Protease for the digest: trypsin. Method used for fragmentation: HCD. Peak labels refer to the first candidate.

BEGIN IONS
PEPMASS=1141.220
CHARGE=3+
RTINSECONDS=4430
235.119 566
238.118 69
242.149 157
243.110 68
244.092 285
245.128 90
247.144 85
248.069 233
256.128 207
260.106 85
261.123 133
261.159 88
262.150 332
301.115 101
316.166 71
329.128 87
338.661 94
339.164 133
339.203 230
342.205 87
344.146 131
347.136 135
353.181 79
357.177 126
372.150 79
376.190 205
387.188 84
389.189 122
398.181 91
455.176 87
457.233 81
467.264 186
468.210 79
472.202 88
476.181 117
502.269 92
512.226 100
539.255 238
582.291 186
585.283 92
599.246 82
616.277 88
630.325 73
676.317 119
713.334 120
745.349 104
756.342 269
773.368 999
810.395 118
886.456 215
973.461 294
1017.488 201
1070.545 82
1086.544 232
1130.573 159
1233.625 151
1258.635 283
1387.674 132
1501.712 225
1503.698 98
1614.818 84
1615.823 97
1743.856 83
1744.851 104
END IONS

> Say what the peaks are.
y2 +SR 262.150; y3 +N 376.190; y4 +Y 539.255; y5 +H 676.317; y5++ 338.661; y6 +P 773.368; y6++ 387.188; y7 +L 886.456; y8 +M 1017.488; y9 +L 1130.573; y11 +GA 1258.635; y12 +E 1387.674; y13 +N 1501.712; y14 +I 1614.818; y15 +E 1743.856; b2 +YP 261.123; b4 +QL 502.269; b5 +Q 630.325; b6 +D 745.349; b8 +LD 973.461; b9 +L 1086.544; b10 +F 1233.625; y2-NH3 245.128; y6-NH3 756.342; b2-H2O 243.110; b3-NH3 372.150; internal PH 235.119; internal QL 242.149; internal QD 244.092; internal FV 247.144; internal SC[+57.0215] 248.069; internal C[+57.0215]V 260.106; internal LF 261.159; internal NEG 301.115; internal ALM 316.166; internal VSC[+57.0215]-H2O 329.128; internal PQL 339.203; internal DLD 344.146; internal VSC[+57.0215] 347.136; internal LQD 357.177; internal PHY 398.181; internal PQLQ 467.264; internal QDLD 472.202; internal SC[+57.0215]VE 476.181; internal PHYN 512.226; internal PQLQD 582.291; y14 isotope 1615.823; y15 isotope 1744.851

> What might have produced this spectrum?
YPQLQDLDLFVSC[+57.0215]VEINEGALMLPHYNSR
Conf.: secure, 99%

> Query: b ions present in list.
b2, b4, b5, b6, b8, b9 and b10.

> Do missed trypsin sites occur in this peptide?
It has none.

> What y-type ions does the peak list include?
y2, y3, y4, y5, y6, y7, y8, y9, y11, y12, y13, y14 and y15.